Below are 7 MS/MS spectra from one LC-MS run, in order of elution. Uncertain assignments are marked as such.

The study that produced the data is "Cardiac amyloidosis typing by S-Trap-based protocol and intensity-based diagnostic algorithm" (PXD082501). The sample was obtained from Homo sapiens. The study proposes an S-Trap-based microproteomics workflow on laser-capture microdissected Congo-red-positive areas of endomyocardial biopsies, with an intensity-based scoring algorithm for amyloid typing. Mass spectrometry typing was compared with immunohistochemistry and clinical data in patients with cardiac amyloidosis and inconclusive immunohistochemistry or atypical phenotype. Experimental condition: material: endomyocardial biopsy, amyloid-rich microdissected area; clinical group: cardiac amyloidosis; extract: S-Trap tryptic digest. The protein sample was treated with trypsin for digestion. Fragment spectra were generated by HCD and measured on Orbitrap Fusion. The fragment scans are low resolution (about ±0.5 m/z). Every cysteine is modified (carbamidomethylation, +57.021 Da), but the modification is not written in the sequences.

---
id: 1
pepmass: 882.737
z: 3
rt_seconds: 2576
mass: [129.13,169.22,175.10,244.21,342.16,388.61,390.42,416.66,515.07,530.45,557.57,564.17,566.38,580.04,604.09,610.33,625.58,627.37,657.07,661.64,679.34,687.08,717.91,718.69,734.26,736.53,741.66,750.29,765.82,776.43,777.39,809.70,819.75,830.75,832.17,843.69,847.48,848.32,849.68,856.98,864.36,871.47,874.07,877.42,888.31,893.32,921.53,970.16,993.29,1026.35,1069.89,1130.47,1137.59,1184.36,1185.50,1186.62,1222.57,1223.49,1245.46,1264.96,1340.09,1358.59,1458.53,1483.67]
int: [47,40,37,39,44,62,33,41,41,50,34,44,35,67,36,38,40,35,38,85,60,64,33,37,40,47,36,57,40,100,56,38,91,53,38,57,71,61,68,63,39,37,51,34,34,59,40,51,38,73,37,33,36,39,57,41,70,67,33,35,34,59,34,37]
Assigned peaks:
y(3) +DKK 390.42
y(9) 1185.50
y(12) +TGD 1458.53
y(17)++ 993.29
b(2) +AP 169.22
b(6) 564.17
b(8) +PD 776.43
b(9) +A 847.48
y(1)-H2O 129.13
b(8) isotope 777.39
Interpretation: APARPAPDAPEDTGDSDEW[+31.9898]VFDKK
Match probability: 0.35
Other contenders: another sequence or form (prob. 0.65)

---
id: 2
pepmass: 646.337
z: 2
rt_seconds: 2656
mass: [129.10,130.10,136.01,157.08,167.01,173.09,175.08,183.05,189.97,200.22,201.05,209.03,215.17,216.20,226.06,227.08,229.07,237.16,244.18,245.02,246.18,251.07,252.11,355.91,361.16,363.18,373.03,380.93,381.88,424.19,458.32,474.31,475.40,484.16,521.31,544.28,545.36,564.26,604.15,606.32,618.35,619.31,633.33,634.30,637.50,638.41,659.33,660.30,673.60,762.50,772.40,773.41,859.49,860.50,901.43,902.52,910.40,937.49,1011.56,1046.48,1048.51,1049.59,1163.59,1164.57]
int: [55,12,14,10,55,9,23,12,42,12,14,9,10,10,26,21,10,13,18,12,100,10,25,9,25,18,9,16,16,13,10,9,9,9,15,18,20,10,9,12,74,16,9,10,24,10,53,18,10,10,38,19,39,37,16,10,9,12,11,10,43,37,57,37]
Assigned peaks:
y(1) +R 175.08
y(2) +A 246.18
y(3) +N[+0.9840] 361.16
y(4) +L 474.31
y(5) +A 545.36
y(6) +N 659.33
y(7) +L 772.40
y(8) +E 901.43
y(9) +F 1048.51
y(10) +D 1163.59
b(2) +KD 244.18
b(5) +FEL 633.33
b(9) 1046.48
y(1)-H2O 157.08
y(2)-NH3 229.07
b(2)-H2O 226.06
a(3) 363.18
prec-H2O++ 637.50
y(6) isotope 660.30
y(7) isotope 773.41
y(8) isotope 902.52
y(10) isotope 1164.57
Interpretation: KDFELNALN[+0.9840]AR
Match probability: 0.99

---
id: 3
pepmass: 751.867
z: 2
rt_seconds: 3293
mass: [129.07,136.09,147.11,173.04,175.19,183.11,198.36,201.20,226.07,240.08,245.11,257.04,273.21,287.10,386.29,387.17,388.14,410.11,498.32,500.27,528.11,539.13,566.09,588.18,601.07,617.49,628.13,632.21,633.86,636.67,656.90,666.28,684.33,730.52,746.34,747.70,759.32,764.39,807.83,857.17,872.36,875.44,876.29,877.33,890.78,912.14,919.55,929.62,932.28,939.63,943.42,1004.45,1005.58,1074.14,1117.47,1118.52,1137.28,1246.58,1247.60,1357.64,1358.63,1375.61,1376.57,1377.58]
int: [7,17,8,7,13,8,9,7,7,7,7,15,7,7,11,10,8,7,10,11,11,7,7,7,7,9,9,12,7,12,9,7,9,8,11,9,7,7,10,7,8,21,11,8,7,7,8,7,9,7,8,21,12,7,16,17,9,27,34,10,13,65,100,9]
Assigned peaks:
y(1) +R 175.19
y(5) 617.49
y(6) +E 746.34
y(7) +E 875.44
y(8) +E 1004.45
y(9) +L 1117.47
y(10) +E 1246.58
b(2) +IE[+14.0157] 257.04
b(3) +E 386.29
y(2)-NH3 287.10
b(2)-NH3 240.08
y(7) isotope 876.29
y(8) isotope 1005.58
Interpretation: IE[+14.0157]ELEEEIEAER
Match probability: 0.45
Other contenders: IE[+14.0157]ELEEELEAER (prob. 0.45); another sequence or form (prob. 0.10)

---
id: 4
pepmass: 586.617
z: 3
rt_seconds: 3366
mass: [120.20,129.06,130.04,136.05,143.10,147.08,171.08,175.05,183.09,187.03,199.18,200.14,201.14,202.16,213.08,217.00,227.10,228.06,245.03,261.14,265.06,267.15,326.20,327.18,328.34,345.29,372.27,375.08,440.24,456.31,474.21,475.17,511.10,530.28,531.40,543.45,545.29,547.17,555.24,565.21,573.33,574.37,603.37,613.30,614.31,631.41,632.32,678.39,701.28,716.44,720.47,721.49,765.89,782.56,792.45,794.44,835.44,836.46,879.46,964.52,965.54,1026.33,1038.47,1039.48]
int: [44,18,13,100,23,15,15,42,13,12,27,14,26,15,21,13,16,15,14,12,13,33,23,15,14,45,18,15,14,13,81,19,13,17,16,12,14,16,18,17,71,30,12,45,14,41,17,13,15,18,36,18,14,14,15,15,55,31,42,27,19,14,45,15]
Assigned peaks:
y(1) +R 175.05
y(3) +GL 345.29
y(4) +E 474.21
y(5) +V 573.33
y(6) +F 720.47
y(7) +D 835.44
y(8) +E 964.52
b(3) +NK[+14.0157]D 372.27
b(5) +TG 530.28
b(6) +T 631.41
b(7) +Y 794.44
b(9) +ED 1038.47
b(14)++ 792.45
b(6)-H2O 613.30
a(6) 603.37
y(4)-H2O or b(4)-NH3 456.31
Imm-F 120.20
Imm-Y 136.05
y(4) isotope 475.17
y(5) isotope 574.37
b(6) isotope 632.32
y(6) isotope 721.49
y(7) isotope 836.46
y(8) isotope 965.54
b(9) isotope 1039.48
Interpretation: NK[+14.0157]DTGTYEDFVEGLR
Match probability: 0.75
Other contenders: NKD[+14.0157]TGTYEDFVEGLR (prob. 0.10); another sequence or form (prob. 0.15)

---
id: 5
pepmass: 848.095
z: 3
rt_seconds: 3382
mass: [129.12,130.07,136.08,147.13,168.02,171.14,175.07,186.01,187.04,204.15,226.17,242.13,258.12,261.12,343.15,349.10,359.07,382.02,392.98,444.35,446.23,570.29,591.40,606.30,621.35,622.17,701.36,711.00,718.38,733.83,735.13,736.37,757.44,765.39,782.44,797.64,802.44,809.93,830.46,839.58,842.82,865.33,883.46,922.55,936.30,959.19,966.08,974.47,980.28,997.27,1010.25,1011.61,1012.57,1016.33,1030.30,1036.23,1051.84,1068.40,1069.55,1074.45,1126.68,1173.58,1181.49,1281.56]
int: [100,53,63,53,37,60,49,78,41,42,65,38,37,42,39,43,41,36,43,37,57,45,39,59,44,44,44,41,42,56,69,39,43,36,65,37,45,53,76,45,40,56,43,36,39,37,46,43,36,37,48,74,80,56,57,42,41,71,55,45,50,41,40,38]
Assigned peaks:
y(1) +K 147.13
y(2) +G 204.15
y(3) +G 261.12
y(8) 883.46
y(9) +Q 1011.61
y(10) +G 1068.40
y(11) +L 1181.49
y(11)++ 591.40
y(15)++ 809.93
y(18)++ +EAQ 974.47
b(3) +QGY 349.10
b(18)++ 1016.33
y(1)-H2O 129.12
b(2) or y(2)-H2O 186.01
Imm-Y 136.08
y(10) isotope 1069.55
Interpretation: QGYFVEAQPKIVLGQEQDSYGGK with an M+1 precursor
Match probability: 0.95

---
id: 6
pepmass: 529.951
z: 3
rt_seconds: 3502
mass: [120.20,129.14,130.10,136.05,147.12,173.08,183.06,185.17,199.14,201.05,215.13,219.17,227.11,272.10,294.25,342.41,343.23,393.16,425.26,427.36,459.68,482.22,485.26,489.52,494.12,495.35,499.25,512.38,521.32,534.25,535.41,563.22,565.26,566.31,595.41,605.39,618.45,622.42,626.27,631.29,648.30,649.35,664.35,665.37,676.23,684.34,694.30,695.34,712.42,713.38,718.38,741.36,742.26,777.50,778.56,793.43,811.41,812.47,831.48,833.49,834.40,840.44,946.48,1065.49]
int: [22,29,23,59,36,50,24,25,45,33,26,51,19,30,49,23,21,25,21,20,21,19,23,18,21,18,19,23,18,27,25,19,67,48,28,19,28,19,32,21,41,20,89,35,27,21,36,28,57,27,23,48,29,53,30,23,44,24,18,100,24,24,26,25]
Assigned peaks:
y(1) +K 147.12
y(2) +F 294.25
y(3) +V 393.16
y(5) +GD 565.26
y(6) +V 664.35
y(7) +L 777.50
b(2) +AT 173.08
b(4) +N[+0.9840]H 425.26
b(8) 811.41
b(10)++ +LV 512.38
b(13)++ +GDV 648.30
y(1)-H2O 129.14
b(5)-H2O 494.12
b(8)-H2O 793.43
b(7) or b(14)-H2O++ 712.42
Imm-F 120.20
y(6) isotope 665.37
y(7) isotope 778.56
b(8) isotope 812.47
Interpretation: ATN[+0.9840]HSTVVLVGDVFK
Match probability: 0.95

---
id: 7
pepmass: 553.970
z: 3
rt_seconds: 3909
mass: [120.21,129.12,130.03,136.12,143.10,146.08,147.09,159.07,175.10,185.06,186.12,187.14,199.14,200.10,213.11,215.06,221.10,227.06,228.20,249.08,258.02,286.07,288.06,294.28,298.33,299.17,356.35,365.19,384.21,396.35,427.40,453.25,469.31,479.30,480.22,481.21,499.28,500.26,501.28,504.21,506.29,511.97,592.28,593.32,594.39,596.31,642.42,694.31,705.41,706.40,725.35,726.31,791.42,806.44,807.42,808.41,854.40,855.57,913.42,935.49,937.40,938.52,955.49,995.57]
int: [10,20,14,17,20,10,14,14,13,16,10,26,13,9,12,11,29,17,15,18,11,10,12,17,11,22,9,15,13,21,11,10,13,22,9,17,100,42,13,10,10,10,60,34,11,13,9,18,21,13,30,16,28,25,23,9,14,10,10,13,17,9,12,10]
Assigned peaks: none
Interpretation: not identified